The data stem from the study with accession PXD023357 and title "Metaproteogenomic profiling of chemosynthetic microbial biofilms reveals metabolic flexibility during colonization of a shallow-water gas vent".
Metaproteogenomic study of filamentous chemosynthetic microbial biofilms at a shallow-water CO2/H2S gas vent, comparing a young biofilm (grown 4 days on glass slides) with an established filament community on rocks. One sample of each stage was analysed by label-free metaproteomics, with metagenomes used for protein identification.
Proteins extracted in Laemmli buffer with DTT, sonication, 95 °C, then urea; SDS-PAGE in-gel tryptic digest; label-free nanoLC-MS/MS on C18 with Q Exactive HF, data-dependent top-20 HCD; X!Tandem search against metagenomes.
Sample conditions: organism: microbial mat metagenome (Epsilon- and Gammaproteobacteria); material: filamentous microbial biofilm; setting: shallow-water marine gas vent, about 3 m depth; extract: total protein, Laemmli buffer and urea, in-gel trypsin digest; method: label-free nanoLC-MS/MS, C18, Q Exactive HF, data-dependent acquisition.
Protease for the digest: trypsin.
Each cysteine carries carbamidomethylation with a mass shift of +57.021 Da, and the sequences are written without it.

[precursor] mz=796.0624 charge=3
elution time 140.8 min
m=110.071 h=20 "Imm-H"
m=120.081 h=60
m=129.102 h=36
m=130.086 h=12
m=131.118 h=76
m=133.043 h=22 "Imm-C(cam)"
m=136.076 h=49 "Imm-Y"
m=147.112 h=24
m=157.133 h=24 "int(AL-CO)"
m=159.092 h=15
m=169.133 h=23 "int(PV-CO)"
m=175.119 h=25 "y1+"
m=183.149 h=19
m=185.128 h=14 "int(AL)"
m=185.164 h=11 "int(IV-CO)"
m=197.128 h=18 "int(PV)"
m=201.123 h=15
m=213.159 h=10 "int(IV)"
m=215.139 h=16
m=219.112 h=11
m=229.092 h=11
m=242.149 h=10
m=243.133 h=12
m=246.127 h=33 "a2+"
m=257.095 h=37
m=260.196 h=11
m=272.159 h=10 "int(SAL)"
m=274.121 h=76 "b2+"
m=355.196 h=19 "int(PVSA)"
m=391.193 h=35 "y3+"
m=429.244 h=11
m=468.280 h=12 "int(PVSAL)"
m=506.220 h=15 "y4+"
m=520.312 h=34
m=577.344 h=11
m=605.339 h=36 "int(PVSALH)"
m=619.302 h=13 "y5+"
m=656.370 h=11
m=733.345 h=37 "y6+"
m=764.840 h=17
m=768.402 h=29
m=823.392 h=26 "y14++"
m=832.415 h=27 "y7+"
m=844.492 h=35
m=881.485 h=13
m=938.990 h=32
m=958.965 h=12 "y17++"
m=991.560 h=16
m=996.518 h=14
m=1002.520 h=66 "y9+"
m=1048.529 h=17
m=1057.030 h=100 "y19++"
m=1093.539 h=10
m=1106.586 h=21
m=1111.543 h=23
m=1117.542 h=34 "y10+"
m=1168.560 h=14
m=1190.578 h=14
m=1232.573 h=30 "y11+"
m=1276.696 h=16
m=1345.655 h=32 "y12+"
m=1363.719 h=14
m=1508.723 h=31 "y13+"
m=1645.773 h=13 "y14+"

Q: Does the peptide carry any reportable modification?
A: Yes, the peptide bears deamidation on N12.

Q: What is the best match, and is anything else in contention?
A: ICPVSALHYLDN(+0.98)GIVNIDSER
Confidence: confident